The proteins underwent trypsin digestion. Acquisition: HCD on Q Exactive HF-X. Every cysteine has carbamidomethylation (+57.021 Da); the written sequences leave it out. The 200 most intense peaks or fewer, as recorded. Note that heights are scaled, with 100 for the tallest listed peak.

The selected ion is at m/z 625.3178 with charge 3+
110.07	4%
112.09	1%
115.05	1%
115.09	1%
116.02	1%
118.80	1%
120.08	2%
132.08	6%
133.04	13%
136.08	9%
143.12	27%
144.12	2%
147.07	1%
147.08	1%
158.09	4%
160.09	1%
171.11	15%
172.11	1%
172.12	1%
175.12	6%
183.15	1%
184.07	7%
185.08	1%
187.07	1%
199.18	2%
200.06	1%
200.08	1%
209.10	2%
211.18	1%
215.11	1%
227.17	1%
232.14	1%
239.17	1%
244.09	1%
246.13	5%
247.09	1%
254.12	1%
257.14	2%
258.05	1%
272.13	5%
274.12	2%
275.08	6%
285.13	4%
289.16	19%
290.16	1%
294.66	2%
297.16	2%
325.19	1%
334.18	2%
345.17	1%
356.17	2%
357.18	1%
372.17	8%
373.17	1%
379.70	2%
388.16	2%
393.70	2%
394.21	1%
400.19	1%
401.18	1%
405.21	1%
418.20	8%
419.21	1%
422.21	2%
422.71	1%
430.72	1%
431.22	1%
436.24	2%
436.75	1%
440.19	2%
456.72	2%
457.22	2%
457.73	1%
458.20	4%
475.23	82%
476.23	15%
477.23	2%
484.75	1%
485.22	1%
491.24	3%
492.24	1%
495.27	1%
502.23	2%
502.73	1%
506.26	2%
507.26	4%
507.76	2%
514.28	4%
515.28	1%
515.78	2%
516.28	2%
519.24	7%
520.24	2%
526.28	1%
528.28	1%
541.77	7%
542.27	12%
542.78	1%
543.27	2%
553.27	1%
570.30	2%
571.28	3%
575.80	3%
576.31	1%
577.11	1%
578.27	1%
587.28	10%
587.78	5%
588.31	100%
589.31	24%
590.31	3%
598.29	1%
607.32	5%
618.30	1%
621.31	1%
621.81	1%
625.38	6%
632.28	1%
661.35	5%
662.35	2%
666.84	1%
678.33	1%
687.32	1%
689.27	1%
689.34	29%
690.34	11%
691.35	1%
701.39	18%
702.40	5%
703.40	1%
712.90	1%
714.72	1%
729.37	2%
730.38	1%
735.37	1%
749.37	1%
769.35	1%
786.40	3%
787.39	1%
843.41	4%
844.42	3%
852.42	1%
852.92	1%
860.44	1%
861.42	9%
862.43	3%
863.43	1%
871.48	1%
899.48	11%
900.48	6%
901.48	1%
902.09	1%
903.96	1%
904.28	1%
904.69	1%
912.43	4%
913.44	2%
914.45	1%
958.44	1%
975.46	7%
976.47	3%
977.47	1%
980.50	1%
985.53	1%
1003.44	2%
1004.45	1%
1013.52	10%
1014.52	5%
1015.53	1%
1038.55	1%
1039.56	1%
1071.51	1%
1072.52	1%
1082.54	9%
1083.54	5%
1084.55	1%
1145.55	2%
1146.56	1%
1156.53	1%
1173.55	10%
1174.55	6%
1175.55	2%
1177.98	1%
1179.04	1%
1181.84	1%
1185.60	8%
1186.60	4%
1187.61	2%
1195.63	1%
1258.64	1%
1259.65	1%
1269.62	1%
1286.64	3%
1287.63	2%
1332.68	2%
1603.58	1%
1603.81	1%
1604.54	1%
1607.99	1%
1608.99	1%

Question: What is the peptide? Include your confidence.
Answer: AVYAHFPINCIIGEGGR [very high]

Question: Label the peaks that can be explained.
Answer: 175.12 [y1+], 232.14 [y2+], 289.16 [y3+], 418.20 [y4+], 475.23 [y5+], 588.31 [y6+], 294.66 [y6++], 701.39 [y7+], 861.42 [y8+], 975.46 [y9+], 1185.60 [y11+], 1332.68 [y12+], 666.84 [y12++], 735.37 [y13++], 852.42 [y15++], 171.11 [b2+], 334.18 [b3+], 405.21 [b4+], 542.27 [b5+], 689.34 [b6+], 345.17 [b6++], 786.40 [b7+], 393.70 [b7++], 899.48 [b8+], 1013.52 [b9+], 507.26 [b9++], 1173.55 [b10+], 587.28 [b10++], 1286.64 [b11+], 158.09 [y1-NH3+], 215.11 [y2-NH3+], 272.13 [y3-NH3+], 400.19 [y4-H2O+], 401.18 [y4-NH3+], 457.22 [y5-H2O+], 458.20 [y5-NH3+], 570.30 [y6-H2O+], 571.28 [y6-NH3+], 843.41 [y8-H2O+], 422.21 [y8-H2O++], 958.44 [y9-NH3+], 1156.53 [b10-NH3+], 578.27 [b10-H2O++], 1269.62 [b11-NH3+], 143.12 [a2+], 514.28 [a5+], 661.35 [a6+], 871.48 [a8+], 985.53 [a9+], 1145.55 [a10+], 1258.64 [a11+], 115.05 [int. GG], 187.07 [int. GE], 199.18 [int. II-CO], 209.10 [int. AH], 227.17 [int. II], 244.09 [int. GEG], 246.13 [int. CI-CO], 247.09 [int. NC-CO], 257.14 [int. HF-CO], 274.12 [int. CI], 275.08 [int. NC], 285.13 [int. HF], 325.19 [int. PIN], 356.17 [int. AHF], 357.18 [int. IGEG], 372.17 [int. YAH], 388.16 [int. INC], 485.22 [int. PINC], 495.27 [int. HFPI], 519.24 [int. YAHF], 110.07 [imm(H)], 112.09 [imm(R-NH3)], 120.08 [imm(F)], 133.04 [imm(C(cam))], 136.08 [imm(Y)], 144.12 [a2+ 13C], 172.12 [b2+ 13C], 290.16 [y3+ 13C], 373.17 [int. YAH 13C], 419.21 [y4+ 13C], 422.71 [y8-H2O++ 13C], 476.23 [y5+ 13C], 477.23 [y5+ 13C2], 507.76 [b9++ 13C], 515.28 [a5+ 13C], 520.24 [int. YAHF 13C], 543.27 [b5+ 13C], 587.78 [b10++ 13C], 589.31 [y6+ 13C], 590.31 [y6+ 13C2], 662.35 [a6+ 13C], 690.34 [b6+ 13C], 691.35 [b6+ 13C2], 702.40 [y7+ 13C], 703.40 [y7+ 13C2], 787.39 [b7+ 13C], 844.42 [y8-H2O+ 13C], 852.92 [y15++ 13C], 862.43 [y8+ 13C], 863.43 [y8+ 13C2], 900.48 [b8+ 13C], 901.48 [b8+ 13C2], 976.47 [y9+ 13C], 977.47 [y9+ 13C2], 1014.52 [b9+ 13C], 1015.53 [b9+ 13C2], 1146.56 [a10+ 13C], 1174.55 [b10+ 13C], 1175.55 [b10+ 13C2], 1186.60 [y11+ 13C], 1187.61 [y11+ 13C2], 1259.65 [a11+ 13C]

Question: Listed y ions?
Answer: y1, y2, y3, y4, y5, y6, y7, y8, y9, y11, y12, y13 and y15.